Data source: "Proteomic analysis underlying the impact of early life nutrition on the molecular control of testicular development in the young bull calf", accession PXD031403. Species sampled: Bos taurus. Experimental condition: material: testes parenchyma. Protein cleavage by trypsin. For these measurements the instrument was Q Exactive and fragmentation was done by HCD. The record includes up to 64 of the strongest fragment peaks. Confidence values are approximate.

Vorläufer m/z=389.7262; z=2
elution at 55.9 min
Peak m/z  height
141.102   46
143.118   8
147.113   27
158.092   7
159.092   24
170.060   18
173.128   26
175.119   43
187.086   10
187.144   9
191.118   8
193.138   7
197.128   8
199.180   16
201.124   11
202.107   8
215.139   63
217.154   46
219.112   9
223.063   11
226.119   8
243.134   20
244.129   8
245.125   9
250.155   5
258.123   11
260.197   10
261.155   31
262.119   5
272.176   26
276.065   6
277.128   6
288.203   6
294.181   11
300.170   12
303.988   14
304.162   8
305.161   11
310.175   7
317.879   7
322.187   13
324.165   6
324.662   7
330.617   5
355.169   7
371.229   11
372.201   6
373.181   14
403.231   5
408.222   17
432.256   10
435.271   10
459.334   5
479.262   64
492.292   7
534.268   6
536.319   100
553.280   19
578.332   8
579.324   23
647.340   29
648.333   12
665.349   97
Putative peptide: LSVQGFK
Conf.: fair, 75%
Other candidates: another sequence or form - speculative, 25%
Ions assigned: 147.113 -> y1, 173.128 -> a2, 201.124 -> b2, 294.181 -> y2, 479.262 -> y4, 578.332 -> y5, 648.333 -> y6-NH3